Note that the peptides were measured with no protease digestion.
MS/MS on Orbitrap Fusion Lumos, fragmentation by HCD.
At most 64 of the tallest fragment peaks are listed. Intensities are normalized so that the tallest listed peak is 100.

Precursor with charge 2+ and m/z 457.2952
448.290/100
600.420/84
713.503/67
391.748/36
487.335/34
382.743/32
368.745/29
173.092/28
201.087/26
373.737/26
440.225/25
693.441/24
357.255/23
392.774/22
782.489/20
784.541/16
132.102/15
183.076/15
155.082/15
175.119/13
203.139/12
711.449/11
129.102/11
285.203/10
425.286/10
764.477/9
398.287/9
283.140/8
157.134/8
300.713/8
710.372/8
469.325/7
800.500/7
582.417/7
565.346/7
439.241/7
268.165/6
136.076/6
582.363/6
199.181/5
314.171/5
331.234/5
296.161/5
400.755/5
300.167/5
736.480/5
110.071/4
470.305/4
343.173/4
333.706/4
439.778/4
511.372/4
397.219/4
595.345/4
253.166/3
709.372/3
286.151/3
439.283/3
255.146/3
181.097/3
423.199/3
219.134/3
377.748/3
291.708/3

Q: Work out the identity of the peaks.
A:
m/z 132.102: y1 +L
m/z 203.139: y2 +A
m/z 331.234: y3 +K
m/z 487.335: y4 +R
m/z 600.420: y5 +I
m/z 300.713: y5²⁺
m/z 713.503: y6 +I
m/z 357.255: y6²⁺
m/z 784.541: y7 +A
m/z 392.774: y7²⁺
m/z 201.087: b2 +EA
m/z 314.171: b3 +I
m/z 711.449: b6 +IRK
m/z 782.489: b7 +A
m/z 391.748: b7²⁺
m/z 469.325: y4-H2O
m/z 470.305: y4-NH3
m/z 183.076: b2-H2O
m/z 296.161: b3-H2O
m/z 565.346: b5-H2O
m/z 693.441: b6-H2O
m/z 764.477: b7-H2O
m/z 382.743: b7-H2O²⁺
m/z 173.092: a2
m/z 448.290: p-H2O²⁺
m/z 285.203: int. RK
m/z 398.287: int. IRK
m/z 511.372: int. IIRK

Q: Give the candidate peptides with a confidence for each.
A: {"EAIIRKAL": "confident, 99%"}

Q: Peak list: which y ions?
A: y1, y2, y3, y4, y5, y6 and y7.